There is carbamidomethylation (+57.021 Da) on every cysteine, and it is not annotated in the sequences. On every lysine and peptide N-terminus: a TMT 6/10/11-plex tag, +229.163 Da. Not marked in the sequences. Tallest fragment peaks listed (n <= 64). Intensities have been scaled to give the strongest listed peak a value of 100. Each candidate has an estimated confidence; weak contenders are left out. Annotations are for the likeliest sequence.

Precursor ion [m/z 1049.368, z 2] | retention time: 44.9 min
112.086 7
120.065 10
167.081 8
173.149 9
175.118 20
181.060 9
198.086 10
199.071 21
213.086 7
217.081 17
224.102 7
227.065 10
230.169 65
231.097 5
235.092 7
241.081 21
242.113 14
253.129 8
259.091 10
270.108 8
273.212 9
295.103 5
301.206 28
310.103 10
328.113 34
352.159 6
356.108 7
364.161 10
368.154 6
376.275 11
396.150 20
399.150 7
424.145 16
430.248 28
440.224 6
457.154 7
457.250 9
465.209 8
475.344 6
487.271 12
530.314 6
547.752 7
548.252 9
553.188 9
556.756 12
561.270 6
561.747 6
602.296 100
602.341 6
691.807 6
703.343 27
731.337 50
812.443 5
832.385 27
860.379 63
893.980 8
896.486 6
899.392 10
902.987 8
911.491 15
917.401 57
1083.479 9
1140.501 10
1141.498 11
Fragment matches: 120.065 y1, 217.081 y2-H2O, 230.169 tag ion, 231.097 int. EE-CO, 235.092 y2, 241.081 int. EE-H2O, 259.091 int. EE, 273.212 a1, 301.206 b1, 430.248 b2, 487.271 b3, 602.296 b4, 703.343 a5, 731.337 b5, 832.385 a6, 860.379 b6, 899.392 b7-H2O, 917.401 b7, 1083.479 b9-H3PO4, 1140.501 b10-H3PO4, 1141.498 b10-H3PO4 iso1
Likeliest peptide: AEGDEEGPS(ph)GAS(ph)EEEDT (98%)
Elemental formula: C73[13C]4H119N18[15N]O45P2 | Monoisotopic mass: 2096.7187 Da | Bond coverage: 9 of 16 | Protein: Tripartite motif-containing protein 44 (TRIM44, Q96DX7) | Position in protein: 328-344 | Observed mass: 2096.721 Da

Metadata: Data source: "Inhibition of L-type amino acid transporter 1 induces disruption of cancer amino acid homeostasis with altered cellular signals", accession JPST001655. Taxon: Homo sapiens. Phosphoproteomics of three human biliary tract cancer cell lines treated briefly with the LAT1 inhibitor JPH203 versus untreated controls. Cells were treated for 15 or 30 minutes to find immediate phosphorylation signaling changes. Sample details: material: biliary tract cancer cells; strain: KKU-100; time: 15 min; extract: Fe(III)-IMAC phosphopeptide enrichment. The sample was digested using trypsin. MS instrument: Q Exactive.